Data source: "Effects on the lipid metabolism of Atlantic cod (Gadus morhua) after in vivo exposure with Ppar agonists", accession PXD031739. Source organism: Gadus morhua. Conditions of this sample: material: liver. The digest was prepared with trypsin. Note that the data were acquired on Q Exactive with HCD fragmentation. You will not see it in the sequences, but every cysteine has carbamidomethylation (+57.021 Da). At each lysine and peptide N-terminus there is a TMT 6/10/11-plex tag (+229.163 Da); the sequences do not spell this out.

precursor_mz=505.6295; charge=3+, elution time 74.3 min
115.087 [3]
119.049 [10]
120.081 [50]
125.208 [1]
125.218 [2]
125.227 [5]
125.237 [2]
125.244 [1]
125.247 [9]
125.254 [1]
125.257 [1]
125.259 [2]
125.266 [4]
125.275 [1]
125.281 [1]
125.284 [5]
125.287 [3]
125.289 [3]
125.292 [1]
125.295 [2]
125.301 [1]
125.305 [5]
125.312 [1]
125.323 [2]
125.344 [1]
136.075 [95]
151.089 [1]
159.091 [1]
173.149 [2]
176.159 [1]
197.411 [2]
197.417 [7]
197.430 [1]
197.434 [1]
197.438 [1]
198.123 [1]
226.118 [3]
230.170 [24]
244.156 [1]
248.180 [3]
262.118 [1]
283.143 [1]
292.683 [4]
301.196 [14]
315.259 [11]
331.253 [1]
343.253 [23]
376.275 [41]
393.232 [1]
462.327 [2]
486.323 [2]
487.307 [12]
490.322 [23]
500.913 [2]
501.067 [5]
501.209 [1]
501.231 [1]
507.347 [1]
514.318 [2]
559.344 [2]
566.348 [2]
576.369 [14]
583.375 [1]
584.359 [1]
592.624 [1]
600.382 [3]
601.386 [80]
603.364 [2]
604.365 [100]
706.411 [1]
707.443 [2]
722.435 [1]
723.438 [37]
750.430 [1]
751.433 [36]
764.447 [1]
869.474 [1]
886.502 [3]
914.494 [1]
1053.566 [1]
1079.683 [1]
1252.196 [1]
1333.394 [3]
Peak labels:
120.081 → Imm-F
136.075 → Imm-Y
198.123 → internal PQ-CO
226.118 → internal PQ
230.170 → tag ion
244.156 → y2-NH3 2+
262.118 → internal FN
292.683 → y3-NH3 2+
301.196 → y3 2+
315.259 → a1
343.253 → b1
376.275 → y1
462.327 → a2
486.323 → y2-H2O
487.307 → y2-NH3
490.322 → b2
576.369 → a3
583.375 → y3-H2O
584.359 → y3-NH3
601.386 → y3
604.365 → b3
723.438 → a4
751.433 → b4
764.447 → y4
886.502 → a5
914.494 → b5
Best match: IFNFYPQK
ID confidence: confident, 99%
Alternative assignments: none
Chemical formula: C69[13C]8H113N13[15N]2O16
Calculated monoisotopic mass: 1513.8699 Da
Mass error: -2.1 ppm
Intensity explained: 82%
Backbone bonds with an ion: 6 of 7
Organism: Gadus morhua
Measured neutral mass: 1513.867 Da
Order not shown by the fragments: P6-Q7